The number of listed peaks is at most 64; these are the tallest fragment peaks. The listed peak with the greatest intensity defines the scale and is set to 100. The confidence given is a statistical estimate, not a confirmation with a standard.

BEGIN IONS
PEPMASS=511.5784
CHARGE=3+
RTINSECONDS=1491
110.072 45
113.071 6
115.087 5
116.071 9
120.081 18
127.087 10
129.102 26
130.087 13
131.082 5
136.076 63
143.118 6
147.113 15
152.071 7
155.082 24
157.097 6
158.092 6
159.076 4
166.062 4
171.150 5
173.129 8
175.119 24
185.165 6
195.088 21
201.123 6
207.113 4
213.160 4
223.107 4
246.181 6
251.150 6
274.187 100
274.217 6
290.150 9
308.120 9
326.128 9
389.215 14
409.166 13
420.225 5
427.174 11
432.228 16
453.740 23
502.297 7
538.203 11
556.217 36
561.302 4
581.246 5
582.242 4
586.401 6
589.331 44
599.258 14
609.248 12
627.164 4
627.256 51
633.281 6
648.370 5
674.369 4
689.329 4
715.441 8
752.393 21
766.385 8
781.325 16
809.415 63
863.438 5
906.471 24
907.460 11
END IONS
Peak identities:
110.07: immonium H
127.09: int PG-CO
136.08: immonium Y
155.08: int PG
158.09: y1-NH3
173.13: int SI-CO
175.12: y1
195.09: b2
201.12: int SI
274.19: y2
308.12: b3-H2O
326.13: b3
389.22: y3
409.17: b4-H2O
427.17: b4
453.74: y8²⁺
502.30: y4
538.20: b5-H2O
556.22: b5
589.33: y5
599.26: a6
609.25: b6-H2O
627.26: b6
689.33: y13-H2O²⁺
752.39: y6
781.33: b8
809.42: y7
906.47: y8
Suggested sequence: HGMTEAPGYSIDVR (firm)
Modifications: none
Calculated monoisotopic mass: 1531.7089 Da
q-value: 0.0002
Protein: Kinase, PfkB family (ANACAC_00494, B0MAB9)
Organism: Anaerostipes caccae
Observed mass: 1531.713 Da
Residues the ladder does not order: H1-G2

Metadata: The study's record names Anaerostipes caccae and Pseudoramibacter alactolyticus. Sample details: material: cells; time: mid-exponential phase. The protease used was trypsin. Recorded with HCD fragmentation (instrument: Q Exactive).